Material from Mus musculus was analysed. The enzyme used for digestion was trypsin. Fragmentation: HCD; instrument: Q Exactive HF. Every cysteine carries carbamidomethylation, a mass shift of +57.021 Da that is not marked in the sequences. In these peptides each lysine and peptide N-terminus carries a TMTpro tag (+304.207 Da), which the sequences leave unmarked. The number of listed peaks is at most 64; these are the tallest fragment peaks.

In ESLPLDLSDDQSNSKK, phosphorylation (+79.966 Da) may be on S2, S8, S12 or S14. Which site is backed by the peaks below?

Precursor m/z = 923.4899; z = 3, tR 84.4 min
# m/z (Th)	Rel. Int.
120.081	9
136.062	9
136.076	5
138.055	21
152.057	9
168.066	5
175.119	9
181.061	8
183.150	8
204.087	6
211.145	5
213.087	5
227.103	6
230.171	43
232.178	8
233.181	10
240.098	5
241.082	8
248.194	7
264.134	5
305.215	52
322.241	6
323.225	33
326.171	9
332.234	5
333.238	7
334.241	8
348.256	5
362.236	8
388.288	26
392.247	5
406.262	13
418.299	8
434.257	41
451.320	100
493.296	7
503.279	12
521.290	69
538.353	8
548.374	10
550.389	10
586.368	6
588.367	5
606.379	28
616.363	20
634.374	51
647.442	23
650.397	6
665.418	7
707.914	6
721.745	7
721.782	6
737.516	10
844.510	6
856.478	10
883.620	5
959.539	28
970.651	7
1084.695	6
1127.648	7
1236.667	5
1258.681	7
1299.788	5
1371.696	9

Evidence: y5++ at 586.368, y6++ at 650.397 and y7++ at 707.914. Fits S8. Does not fit S12. Compatible with b2+ at 521.290, b3+ at 634.374 and b6+ at 959.539: S8. Not compatible: S2. ion(s): y5++ at 586.368, y3+ at 970.651 and y4+ at 1084.695 | fits: S8 | does not fit: S14. The peptide is ESLPLDLS[Phospho]DDQSNSKK; the site is S8.

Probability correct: 99%
Fragment annotation: 451.320 (y1+); 883.620 (y2+); 970.651 (y3+); 1084.695 (y4+); 586.368 (y5++); 1299.788 (y6+); 650.397 (y6++); 707.914 (y7++); 434.257 (b1+); 521.290 (b2+); 634.374 (b3+); 844.510 (b5+); 959.539 (b6+); 856.478 (y10-H3PO4++); 503.279 (b2-H2O+); 616.363 (b3-H2O+); 1371.696 (b10-H3PO4+); 406.262 (a1+); 493.296 (a2+); 606.379 (a3+); 183.150 (int LP-CO); 211.145 (int LP); 326.171 (int PLD); 305.215 (intact tag)